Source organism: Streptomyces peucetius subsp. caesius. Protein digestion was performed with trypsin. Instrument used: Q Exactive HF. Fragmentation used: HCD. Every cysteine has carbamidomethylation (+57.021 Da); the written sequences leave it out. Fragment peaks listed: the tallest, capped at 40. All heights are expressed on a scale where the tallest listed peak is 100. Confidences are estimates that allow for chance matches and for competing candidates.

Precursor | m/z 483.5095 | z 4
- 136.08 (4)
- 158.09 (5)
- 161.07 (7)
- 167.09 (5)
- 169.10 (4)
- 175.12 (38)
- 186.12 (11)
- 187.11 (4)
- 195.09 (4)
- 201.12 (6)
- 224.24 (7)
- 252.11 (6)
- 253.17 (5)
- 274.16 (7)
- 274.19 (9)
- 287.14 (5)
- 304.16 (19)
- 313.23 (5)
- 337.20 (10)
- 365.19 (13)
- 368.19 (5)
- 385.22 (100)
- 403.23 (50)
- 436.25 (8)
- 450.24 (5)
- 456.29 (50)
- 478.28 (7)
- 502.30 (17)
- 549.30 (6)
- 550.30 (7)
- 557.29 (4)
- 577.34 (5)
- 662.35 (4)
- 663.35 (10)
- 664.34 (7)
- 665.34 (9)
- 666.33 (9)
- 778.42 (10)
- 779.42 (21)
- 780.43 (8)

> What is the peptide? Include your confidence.
LGGHIVQGHVDGTGTVVER (confidence 0.99)

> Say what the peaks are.
  158.09 y1-NH3
  167.09 GH-CO internal
  175.12 y1
  195.09 GH internal
  201.12 TV internal
  252.11 GGH internal
  287.14 y2-NH3
  304.16 y2
  337.20 a4
  365.19 b4
  385.22 y3-H2O
  403.23 y3
  478.28 b5
  502.30 y4
  557.29 b11 2+
  577.34 b6

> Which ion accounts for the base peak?
The peak at m/z 385.22 is assigned to y3-H2O, which represents the last 3 residues (VER), charge 1+ after loss of water.

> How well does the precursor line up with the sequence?
The error is +3.5 ppm, given a calculated m/z of 483.5078.

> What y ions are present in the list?
y1, y2, y3 and y4.